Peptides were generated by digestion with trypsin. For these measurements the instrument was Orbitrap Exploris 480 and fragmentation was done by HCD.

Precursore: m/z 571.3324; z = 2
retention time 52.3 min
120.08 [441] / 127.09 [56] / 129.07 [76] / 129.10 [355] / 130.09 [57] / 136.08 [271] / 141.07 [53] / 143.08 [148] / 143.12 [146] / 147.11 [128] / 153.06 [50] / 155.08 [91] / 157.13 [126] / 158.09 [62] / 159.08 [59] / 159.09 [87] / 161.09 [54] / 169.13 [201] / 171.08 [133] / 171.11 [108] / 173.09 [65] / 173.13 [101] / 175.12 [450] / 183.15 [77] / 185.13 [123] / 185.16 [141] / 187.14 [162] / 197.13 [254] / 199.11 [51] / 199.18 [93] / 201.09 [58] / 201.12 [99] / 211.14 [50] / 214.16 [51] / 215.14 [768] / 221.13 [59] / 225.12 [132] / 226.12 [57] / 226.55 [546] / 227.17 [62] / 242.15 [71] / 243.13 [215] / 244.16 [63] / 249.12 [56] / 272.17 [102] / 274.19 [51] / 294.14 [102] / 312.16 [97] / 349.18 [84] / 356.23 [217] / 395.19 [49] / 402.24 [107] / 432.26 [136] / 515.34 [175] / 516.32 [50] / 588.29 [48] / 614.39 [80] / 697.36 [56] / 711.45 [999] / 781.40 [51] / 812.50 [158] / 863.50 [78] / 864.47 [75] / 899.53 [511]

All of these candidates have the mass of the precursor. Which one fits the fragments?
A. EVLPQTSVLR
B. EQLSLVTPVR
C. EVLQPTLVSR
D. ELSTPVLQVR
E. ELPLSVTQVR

D, i.e. ELSTPVLQVR. b and y ions matched: 1 for A, 2 for B, 1 for C, 10 for D and 5 for E.

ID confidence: confident, 99%
Fragment annotation:
175.12,y1
274.19,y2
402.24,y3
515.34,y4
614.39,y5
711.45,y6
356.23,y6++
812.50,y7
899.53,y8
243.13,b2
158.09,y1-NH3
225.12,b2-H2O
312.16,b3-H2O
215.14,a2
169.13,int(PV-CO)
171.11,int(TP-CO)
173.13,int(LS-CO)
197.13,int(PV)
199.11,int(TP)
201.12,int(LS)
214.16,int(LQ-CO)
242.15,int(LQ)